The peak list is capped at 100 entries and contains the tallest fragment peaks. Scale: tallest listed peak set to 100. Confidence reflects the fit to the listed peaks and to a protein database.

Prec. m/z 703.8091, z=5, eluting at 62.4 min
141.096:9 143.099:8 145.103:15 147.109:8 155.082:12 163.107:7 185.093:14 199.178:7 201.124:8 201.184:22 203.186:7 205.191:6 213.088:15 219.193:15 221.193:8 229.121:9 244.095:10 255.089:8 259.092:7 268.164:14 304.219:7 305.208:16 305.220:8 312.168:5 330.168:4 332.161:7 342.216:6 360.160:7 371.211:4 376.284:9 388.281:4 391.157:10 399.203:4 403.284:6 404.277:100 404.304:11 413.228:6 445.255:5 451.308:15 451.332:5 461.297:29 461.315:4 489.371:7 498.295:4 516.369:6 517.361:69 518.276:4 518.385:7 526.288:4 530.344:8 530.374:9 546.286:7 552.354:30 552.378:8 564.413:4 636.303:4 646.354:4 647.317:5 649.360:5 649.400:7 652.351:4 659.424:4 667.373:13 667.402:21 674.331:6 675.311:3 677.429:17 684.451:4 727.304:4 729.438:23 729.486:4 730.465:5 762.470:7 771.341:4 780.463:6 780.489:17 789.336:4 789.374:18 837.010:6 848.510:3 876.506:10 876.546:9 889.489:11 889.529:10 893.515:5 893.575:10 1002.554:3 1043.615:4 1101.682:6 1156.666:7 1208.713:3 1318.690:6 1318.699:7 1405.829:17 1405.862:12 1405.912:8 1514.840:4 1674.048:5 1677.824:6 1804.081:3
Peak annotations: y1 (451.308); y2 (552.354); y3 (667.402); y4 (780.489); y5 (893.575); y8 (1208.713); b1 (404.277); b2 (517.361); b4 (729.438); b5 (876.506); b7 (1405.862); b9^2+ (780.463); b10^2+ (837.010); b11 (1804.081); y4-18 (762.470); y5-17 (876.546); b11-18^2+ (893.515); a1 (376.284); a2 (489.371); a5 (848.510); PGI internal (268.164); FQD internal (391.157); PGIM internal (399.203); PGIMFQ internal (674.331); whole tag (305.208)
Putative peptide: (itraq8)-VIPDFPK(itraq8)PGIMFQDITTLLLDTK(itraq8) [99%]
PTMs: an iTRAQ 8-plex tag on the N-terminus, an iTRAQ 8-plex tag on K7 and an iTRAQ 8-plex tag on K23 | Molecular formula: C143[13C]21H268N35[15N]3O43S | Error: -5.6 ppm | Matched intensity: 42% | Bonds covered: 14 of 22 | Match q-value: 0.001 | Observed mass: 3514.009 Da | Residues the ladder does not order: P3-D4, P6-K7, P8-G9, F12-I15, T16-L18

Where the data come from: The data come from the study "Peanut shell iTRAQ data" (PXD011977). Source organism: Arachis hypogaea. Conditions of this sample: run type: fraction series; material: shell; extract: high-pH reversed-phase peptide fraction; itraq channels: mixed treatment conditions. The peptides result from digestion with trypsin. Instrument = TripleTOF 5600.